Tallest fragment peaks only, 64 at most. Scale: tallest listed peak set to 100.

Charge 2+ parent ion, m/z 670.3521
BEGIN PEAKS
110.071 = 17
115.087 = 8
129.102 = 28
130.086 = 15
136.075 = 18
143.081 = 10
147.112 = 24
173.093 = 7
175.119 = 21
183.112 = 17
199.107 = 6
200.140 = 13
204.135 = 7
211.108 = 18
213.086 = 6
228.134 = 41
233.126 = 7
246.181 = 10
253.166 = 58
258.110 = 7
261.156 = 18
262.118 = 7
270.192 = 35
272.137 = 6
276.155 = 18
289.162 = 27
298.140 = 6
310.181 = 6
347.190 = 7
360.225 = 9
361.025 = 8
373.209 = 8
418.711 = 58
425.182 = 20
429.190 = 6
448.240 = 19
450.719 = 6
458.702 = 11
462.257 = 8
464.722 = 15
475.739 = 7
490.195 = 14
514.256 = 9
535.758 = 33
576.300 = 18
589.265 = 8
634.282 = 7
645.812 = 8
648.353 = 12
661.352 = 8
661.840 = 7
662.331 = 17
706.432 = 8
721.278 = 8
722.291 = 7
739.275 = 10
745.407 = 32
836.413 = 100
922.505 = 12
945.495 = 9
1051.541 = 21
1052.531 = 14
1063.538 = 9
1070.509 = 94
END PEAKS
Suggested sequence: IRPPLESEENR
Reliability: 99%
Mods: none | Monoisotopic mass: 1338.6892 Da | Bond coverage: 5 of 10 | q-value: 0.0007 | Protein's organism: Drosophila melanogaster | Order not shown by the fragments: I1-R2, P3-E6, S7-E8
Peaks accounted for: y1 at 175.119, b2-17 at 253.166, b2 at 270.192, y2-17 at 272.137, y2 at 289.162, y9^2 at 535.758, y5 at 634.282, precursor-18^2 at 661.352, precursor-17^2 at 661.840, b6 at 706.432, b8 at 922.505, b9 at 1051.541, y9 at 1070.509

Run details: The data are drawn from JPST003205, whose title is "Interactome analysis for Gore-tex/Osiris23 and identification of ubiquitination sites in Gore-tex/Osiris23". Source organism: Drosophila melanogaster. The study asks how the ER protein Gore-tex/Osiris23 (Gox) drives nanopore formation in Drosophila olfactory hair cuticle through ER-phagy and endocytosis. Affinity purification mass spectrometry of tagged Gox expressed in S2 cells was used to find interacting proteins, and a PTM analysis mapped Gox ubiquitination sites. Experimental condition: strain: Schneider 2 (S2) cells; material: cultured cells; medium: Sf-900II serum-free medium. The peptides result from digestion with trypsin.